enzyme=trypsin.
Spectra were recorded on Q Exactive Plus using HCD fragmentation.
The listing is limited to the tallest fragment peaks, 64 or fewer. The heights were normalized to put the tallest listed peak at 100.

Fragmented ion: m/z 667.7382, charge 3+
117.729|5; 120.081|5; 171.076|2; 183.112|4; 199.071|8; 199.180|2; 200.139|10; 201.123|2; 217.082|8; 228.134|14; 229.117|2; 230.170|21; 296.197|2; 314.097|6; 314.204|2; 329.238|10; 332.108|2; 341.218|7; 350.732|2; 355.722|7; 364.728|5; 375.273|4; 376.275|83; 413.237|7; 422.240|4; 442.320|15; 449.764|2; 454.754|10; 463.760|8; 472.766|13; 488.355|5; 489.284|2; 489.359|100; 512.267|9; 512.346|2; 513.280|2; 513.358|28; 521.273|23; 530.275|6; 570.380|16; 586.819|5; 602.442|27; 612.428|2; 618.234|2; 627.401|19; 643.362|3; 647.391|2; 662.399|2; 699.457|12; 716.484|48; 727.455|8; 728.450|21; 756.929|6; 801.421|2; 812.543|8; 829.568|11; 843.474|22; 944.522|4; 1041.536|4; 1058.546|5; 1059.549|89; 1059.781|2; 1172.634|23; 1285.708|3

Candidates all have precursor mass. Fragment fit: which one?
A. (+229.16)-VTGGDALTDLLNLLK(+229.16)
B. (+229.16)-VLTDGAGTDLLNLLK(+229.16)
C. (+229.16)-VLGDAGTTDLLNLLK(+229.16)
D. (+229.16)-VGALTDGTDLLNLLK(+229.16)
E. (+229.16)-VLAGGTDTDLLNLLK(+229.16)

Answer: E

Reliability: 99%
Matched peaks: y1 = 376.275 | y2 = 489.359 | y3 = 602.442 | y4 = 716.484 | y5 = 829.568 | b1 = 329.238 | b2 = 442.320 | b3 = 513.358 | b4 = 570.380 | b5 = 627.401 | b6 = 728.450 | b7 = 843.474 | b8 = 944.522 | b9 = 1059.549 | b10 = 1172.634 | b11 = 1285.708 | y4-NH3 = 699.457 | y5-NH3 = 812.543 | b9-H2O = 1041.536 | int TD-H2O = 199.071 | int LN-CO = 200.139 | int DL-CO = 201.123 | int TD = 217.082 | int LN = 228.134 | int DL = 229.117 | int DTD-H2O = 314.097 | int DTD = 332.108 | int LLN = 341.218 | whole tag = 230.170